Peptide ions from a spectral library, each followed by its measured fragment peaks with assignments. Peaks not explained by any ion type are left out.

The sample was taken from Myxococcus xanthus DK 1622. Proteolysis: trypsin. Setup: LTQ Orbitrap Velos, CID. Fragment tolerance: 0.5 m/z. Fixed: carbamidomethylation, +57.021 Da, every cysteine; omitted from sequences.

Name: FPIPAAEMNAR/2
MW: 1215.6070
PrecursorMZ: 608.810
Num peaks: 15
217.2 6 a2
245.1 14 b2
358.2 14 b3
359.3 2 b3 13C
430.2 12 y8++
487.1 10 y9++
491.3 3 y4
580.3 3 b6-NH3
620.3 2 y5
691.4 5 y6
762.4 5 y7
859.5 100 y8
860.5 35 y8 13C
972.6 8 y9
973.7 4 y9 13C
Match confidence: almost certain, 99%

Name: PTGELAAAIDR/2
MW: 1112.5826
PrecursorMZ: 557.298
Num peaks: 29
171.0 9 a2
199.2 16 b2
256.3 6 b3
290.1 14 y2
357.2 9 a4
367.2 9 b4-H2O
385.2 38 b4
403.3 21 y3
474.3 34 y4
475.3 13 y4 13C
480.2 15 b5-H2O
498.3 30 b5
545.4 66 y5
546.3 16 y5 13C
548.3 65 parent-H2O++
569.4 12 b6
616.4 99 y6
617.5 37 y6 13C
640.4 19 b7
711.4 7 b8
729.5 61 y7
730.5 21 y7 13C
824.6 7 b9
858.6 6 y8
915.6 100 y9
916.6 40 y9 13C
939.6 10 b10
940.7 6 b10 13C
1016.7 23 y10
Match confidence: highly likely, 90%

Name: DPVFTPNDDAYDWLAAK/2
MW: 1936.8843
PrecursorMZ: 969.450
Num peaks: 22
312.1 9 b3
431.2 6 a4
459.1 15 b4
542.3 6 b5-H2O
560.2 38 b5
561.3 9 b5 13C
588.4 12 y5
632.4 6 y11-H2O++
690.0 28 y12++
703.3 6 y6
740.5 11 y13++
814.0 7 y14++
886.6 9 b8
912.3 10 y16++
937.7 15 y8
938.9 8 y8 13C
1378.6 100 y12
1379.7 69 y12 13C
1479.7 57 y13
1480.7 41 y13 13C
1626.8 21 y14
1627.9 25 y14 13C
Match confidence: almost certain, 99%